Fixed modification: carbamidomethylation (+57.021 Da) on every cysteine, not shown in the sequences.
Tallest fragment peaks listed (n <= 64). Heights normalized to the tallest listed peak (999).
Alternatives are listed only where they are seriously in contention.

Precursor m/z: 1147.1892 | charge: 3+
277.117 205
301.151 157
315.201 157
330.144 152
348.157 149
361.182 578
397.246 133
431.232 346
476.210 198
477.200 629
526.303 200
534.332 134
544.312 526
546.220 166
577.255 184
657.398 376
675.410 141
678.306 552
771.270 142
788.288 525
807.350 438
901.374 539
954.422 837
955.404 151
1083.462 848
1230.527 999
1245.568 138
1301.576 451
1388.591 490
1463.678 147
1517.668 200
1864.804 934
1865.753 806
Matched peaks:
| m/z | ion |
|---|---|
| 361.182 | y3 +ADR |
| 476.210 | y4 +D |
| 577.255 | y5 +T |
| 678.306 | y6 +T |
| 807.350 | y7 +E |
| 954.422 | y8 +F |
| 1083.462 | y9 +E |
| 1230.527 | y10 +F |
| 1301.576 | y11 +A |
| 1388.591 | y12 +S |
| 1517.668 | y13 +E |
| 1864.804 | y16 +PSY |
| 675.410 | b6 |
| 397.246 | b4-H2O |
| 544.312 | b5-H2O |
| 657.398 | b6-H2O |
| 1245.568 | b11-NH3 |
| 277.117 | int FE |
| 330.144 | int PSY-H2O |
| 348.157 | int PSY |
| 477.200 | int PSYE |
First choice: TLLSFLPDNNM[Oxidation]AELPSYESAFEFETTDADR
Estimated confidence: probable, 90%
Mods: oxidation on M11; Elemental formula: C151H223N35O55S; Theoretical neutral mass: 3438.5449 Da; Intensity explained: 73%; Bond coverage: 13 of 29

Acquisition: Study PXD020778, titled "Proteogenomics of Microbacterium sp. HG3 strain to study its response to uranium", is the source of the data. Derived from Microbacterium sp. The sample: strain: HG3. Digestion enzyme: trypsin. Data were collected on Q Exactive HF.